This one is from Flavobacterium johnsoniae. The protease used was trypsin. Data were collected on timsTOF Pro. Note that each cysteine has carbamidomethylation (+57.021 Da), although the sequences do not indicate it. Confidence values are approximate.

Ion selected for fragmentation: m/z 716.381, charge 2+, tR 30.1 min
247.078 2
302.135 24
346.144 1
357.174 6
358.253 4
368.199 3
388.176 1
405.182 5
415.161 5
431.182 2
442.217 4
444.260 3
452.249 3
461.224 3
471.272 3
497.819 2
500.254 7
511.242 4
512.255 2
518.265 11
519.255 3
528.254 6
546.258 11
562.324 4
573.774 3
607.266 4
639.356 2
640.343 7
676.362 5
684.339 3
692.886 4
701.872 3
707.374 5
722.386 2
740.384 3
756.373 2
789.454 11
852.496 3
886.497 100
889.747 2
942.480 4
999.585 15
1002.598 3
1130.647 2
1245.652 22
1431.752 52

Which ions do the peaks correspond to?
y5 at 562.324, y6 +N at 676.362, y7 +L at 789.454, y8 +P at 886.497, y9 +L at 999.585, y11 +DM at 1245.652, b3 +SVD at 302.135, b5 +ML at 546.258, b4-18 at 415.161, b5-18 at 528.254, a5 at 518.265, prec-18^2 at 707.374, prec at 1431.752, internal VDM at 346.144

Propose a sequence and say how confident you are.
SVDMLPLNADKTK - 99%

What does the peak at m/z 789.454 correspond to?
m/z 789.454 = y7; the last 7 residues (LNADKTK), charge 1+.

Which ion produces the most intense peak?
Ion: y8. m/z: 886.497. Corresponds to the last 8 residues (PLNADKTK), charge 1+.